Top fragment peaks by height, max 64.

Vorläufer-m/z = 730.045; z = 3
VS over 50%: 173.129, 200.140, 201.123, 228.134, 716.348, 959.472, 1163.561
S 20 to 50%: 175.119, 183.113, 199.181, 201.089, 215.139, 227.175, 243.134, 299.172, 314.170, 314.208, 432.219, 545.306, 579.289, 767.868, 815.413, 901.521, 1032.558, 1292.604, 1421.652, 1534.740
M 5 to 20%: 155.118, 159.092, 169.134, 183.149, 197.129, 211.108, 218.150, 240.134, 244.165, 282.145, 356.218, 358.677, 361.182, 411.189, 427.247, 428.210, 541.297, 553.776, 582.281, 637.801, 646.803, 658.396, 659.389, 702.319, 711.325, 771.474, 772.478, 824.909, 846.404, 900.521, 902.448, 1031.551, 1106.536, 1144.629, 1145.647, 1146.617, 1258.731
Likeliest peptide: NLAELLLEEGFGSVHFAADR, 90%
Mods: none | Elemental formula: C98H150N26O31 | Measured neutral mass: 2187.113 Da | Order not shown by the fragments: N1-L2, A18-D19
Fragment ions:
200.140 a2
228.134 b2
1163.561 y11
959.472 y9
716.348 y6
1292.604 y12
199.181 internal-LL-CO
579.289 y5
175.119 y1
243.134 internal-EL
1421.652 y13
299.172 b3
227.175 internal-LL
314.170 internal-LAE
432.219 y4
201.089 internal-AE
1534.740 y14
767.868 y14++
815.413 y7
215.139 internal-EL-CO
428.210 b4
582.281 y11++
902.448 y8
1106.536 y10
711.325 y13++
356.218 internal-ELL
646.803 y12++
702.319 y13-H2O++
361.182 y3
282.145 b3-NH3
211.108 b2-NH3
358.677 y6++
541.297 b5
637.801 y12-H2O++
553.776 y10++
411.189 b4-NH3

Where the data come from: Sample organism: Trichuris suis. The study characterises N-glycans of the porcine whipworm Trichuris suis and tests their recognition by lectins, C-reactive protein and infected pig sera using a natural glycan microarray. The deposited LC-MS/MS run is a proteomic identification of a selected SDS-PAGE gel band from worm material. Digestion was done with trypsin. The instrument in this experiment was Q Exactive.